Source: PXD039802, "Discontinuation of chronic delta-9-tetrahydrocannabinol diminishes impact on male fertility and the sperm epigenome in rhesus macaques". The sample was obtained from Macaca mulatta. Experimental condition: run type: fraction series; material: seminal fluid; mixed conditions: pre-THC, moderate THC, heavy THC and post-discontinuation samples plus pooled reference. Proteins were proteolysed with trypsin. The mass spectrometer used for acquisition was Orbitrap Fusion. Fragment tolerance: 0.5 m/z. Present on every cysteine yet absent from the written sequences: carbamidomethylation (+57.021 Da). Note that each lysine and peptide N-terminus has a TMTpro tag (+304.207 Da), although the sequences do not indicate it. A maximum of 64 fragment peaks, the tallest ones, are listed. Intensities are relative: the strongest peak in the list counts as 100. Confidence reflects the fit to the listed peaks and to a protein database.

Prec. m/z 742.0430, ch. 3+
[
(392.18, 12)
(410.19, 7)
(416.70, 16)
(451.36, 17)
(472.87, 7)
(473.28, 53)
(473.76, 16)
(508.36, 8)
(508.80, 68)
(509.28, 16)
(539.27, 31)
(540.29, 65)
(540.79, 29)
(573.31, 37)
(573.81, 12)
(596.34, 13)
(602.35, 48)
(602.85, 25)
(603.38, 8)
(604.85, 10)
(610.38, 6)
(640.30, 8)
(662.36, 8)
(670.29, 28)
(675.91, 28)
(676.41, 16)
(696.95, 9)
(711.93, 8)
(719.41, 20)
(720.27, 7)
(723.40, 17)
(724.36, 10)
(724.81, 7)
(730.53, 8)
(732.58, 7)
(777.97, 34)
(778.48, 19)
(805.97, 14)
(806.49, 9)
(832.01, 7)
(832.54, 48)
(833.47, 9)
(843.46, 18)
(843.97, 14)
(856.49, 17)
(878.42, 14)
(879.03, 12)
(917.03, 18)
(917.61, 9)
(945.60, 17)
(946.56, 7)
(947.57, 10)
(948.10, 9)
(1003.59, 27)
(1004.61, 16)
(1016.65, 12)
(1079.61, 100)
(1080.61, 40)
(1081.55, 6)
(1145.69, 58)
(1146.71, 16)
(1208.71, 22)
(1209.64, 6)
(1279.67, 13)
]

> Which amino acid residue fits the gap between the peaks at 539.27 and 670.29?
Observed 131.02, residue mass 131.04, matched to methionine (M).

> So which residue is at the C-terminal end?
Residue: arginine (R).

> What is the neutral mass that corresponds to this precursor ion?
2223.107 Da, calculated as (m/z − 1.00728) × 3.

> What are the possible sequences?
DGNAGLLAEPQIAMFCGR
Estimated probability: 0.99

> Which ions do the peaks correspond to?
392.18 (y(3)), 539.27 (y(4)), 540.29 (y(9)²⁺), 573.31 (b(9)²⁺ or b(3)-H2O), 604.85 (y(10)²⁺), 640.30 (y(11)²⁺), 662.36 (b(4)), 670.29 (y(5)), 696.95 (y(12)²⁺), 719.41 (b(5)), 720.27 (b(5) M+1), 723.40 (y(6)-H2O), 777.97 (b(13)²⁺), 832.54 (b(6)), 833.47 (b(6) M+1), 843.46 (b(14)²⁺), 917.03 (b(15)²⁺), 945.60 (b(7)), 946.56 (b(7) M+1), 1016.65 (b(8)), 1079.61 (y(9)), 1080.61 (y(9) M+1), 1145.69 (b(9)), 1146.71 (b(9) M+1), 1208.71 (y(10)), 1209.64 (y(10) M+1), 1279.67 (y(11))

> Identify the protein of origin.
Amyloid-beta A4 protein (EGK_13348, A0A8J8XRV9), residues 23 to 40 (shared; other genes: 1).